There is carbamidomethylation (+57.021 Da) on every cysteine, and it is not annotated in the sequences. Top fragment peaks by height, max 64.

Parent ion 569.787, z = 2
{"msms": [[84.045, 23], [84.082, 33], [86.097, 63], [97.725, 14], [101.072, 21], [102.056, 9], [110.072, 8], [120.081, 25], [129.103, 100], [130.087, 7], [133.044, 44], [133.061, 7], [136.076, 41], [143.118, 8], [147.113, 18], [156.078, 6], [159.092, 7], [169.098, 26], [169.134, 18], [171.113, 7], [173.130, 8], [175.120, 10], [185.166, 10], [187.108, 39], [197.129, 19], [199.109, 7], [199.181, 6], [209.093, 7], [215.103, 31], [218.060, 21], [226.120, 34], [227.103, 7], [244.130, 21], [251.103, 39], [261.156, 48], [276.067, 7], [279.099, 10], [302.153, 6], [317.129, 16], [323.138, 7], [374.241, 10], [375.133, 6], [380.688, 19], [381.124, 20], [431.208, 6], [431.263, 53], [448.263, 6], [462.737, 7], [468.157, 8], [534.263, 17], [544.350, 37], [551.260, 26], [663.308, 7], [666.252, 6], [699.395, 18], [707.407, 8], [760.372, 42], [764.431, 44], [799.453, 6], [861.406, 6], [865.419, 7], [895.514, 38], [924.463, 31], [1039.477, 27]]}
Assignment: VDCGYLGINK
Estimated confidence: very high, 99%
Modified residues: only the fixed ones
Monoisotopic mass: 1137.5488 Da
From protein: MAM and LDL-receptor class A domain-containing protein (NEMVEDRAFT_v1g239043, A7RL31)
Protein's organism: Nematostella vectensis
Neutral mass: 1137.559 Da
Residues whose order the peaks leave open: none
Peaks accounted for:
ion	m/z
y1-H2O	129.103
immonium L/I	86.097
y4	431.263
y2	261.156
y7	764.431
immonium C(cam)	133.044
immonium Y	136.076
a2	187.108
y5	544.350
immonium K-NH3	84.082
y8	924.463
b2	215.103
y9	1039.477
y2-NH3	244.130
internal-CGY	381.124
y1	147.113
y3	374.241
y6	707.407
y1-NH3	130.087
y8^2	462.737
b3	375.133

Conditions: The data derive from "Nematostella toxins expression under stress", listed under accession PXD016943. Sample organism: Nematostella vectensis. Sample conditions: material: whole polyps (3 females pooled); strain: North Carolina population; treatment: control (20 °C, normal conditions). The peptides come from proteins digested with trypsin. Fragmentation by HCD; spectra measured on Q Exactive.